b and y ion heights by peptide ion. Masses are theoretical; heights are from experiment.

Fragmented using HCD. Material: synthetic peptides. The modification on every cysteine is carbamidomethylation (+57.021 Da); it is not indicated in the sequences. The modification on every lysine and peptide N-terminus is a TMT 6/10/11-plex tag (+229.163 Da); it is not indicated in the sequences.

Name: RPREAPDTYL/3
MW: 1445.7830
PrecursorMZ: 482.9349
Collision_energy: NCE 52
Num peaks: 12
132.102 999 y1
193.639 151 b1^2+
242.166 38 b2^2+
295.165 132 y2
320.216 886 b3^2+
384.738 622 b4^2+
386.271 471 b1
420.256 264 b5^2+
468.782 528 b6^2+
483.324 189 b2
526.296 585 b7^2+
768.468 38 b4

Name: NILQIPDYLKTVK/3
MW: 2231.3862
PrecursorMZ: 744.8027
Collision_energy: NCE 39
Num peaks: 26
344.213 509 b1
376.276 310 y1
457.297 490 b2
467.328 140 y4^2+
475.344 120 y2
523.871 100 y5^2+
570.381 390 b3
576.392 270 y3
605.402 999 y6^2+
662.916 30 y7^2+
698.440 719 b4
711.442 689 y8^2+
767.984 140 y9^2+
811.524 390 b5
829.008 80 b10^2+
832.013 80 y10^2+
879.532 40 b11^2+
888.555 110 y11^2+
929.066 30 b12^2+
933.650 70 y4
945.097 30 y12^2+
1023.604 140 b7
1046.734 20 y5
1186.667 10 b8
1209.797 20 y6
1421.877 80 y8

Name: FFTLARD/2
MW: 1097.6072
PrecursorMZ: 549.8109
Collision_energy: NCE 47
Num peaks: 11
134.045 50 y1
290.146 130 y2
361.183 110 y3
377.239 759 b1
474.267 100 y4
524.307 869 b2
575.315 100 y5
625.355 999 b3
722.383 120 y6
738.439 230 b4
809.476 80 b5

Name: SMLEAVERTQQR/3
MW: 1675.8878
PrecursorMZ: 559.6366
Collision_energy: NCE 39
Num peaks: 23
175.119 529 y1
303.178 70 y2
317.202 140 b1
344.696 250 y5^2+
409.217 40 y6^2+
431.236 90 y3
448.243 400 b2
458.752 40 y7^2+
494.270 490 y8^2+
532.284 260 y4
558.791 50 y9^2+
561.327 460 b3
573.313 80 b8^2+
615.333 80 y10^2+
623.837 30 b9^2+
680.854 100 y11^2+
687.866 130 b10^2+
688.385 100 y5
690.369 689 b4
751.895 220 b11^2+
761.406 999 b5
860.475 80 b6
989.518 30 b7

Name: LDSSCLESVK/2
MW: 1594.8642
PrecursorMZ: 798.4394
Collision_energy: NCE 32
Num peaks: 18
343.254 370 b1
376.276 909 y1
458.281 999 b2
475.344 200 y2
545.313 190 b3
562.376 589 y3
632.345 140 b4
691.419 280 y4
792.376 260 b5
804.503 180 y5
905.460 220 b6
964.534 160 y6
1034.503 490 b7
1051.566 180 y7
1121.535 320 b8
1138.598 679 y8
1220.603 290 b9
1253.625 470 y9

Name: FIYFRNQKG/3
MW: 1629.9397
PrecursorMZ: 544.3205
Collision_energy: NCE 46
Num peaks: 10
377.239 999 b1
433.297 280 y2
478.781 40 b5^2+
489.788 40 y6^2+
490.323 889 b2
561.356 110 y3
571.319 60 y7^2+
653.386 430 b3
675.399 170 y4
800.454 90 b4

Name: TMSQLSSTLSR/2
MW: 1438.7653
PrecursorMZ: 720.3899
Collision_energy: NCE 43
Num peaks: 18
175.119 899 y1
262.151 180 y2
331.218 639 b1
375.235 120 y3
462.258 400 b2
476.283 110 y4
549.290 350 b3
563.315 110 y5
650.347 240 y6
677.349 999 b4
763.431 150 y7
790.433 280 b5
877.465 190 b6
891.489 90 y8
964.497 100 b7
978.521 180 y9
1065.545 70 b8
1109.562 180 y10

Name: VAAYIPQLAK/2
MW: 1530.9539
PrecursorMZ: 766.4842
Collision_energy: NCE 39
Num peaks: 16
329.239 490 b1
376.276 400 y1
393.258 30 y5^2+
400.276 460 b2
447.313 300 y2
471.313 749 b3
560.397 210 y3
634.376 979 b4
688.456 50 y4
747.460 440 b5
785.508 999 y5
898.592 80 y6
972.572 30 b7
1061.656 40 y7
1132.693 30 y8
1203.730 40 y9

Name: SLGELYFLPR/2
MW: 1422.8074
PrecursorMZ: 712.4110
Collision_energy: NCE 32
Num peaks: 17
175.119 260 y1
272.172 420 y2
317.202 430 b1
385.256 130 y3
430.286 260 b2
487.308 110 b3
532.324 110 y4
616.350 589 b4
695.388 160 y5
729.434 629 b5
808.472 490 y6
892.498 999 b6
937.514 90 y7
994.536 529 y8
1039.566 949 b7
1107.620 450 y9
1152.650 669 b8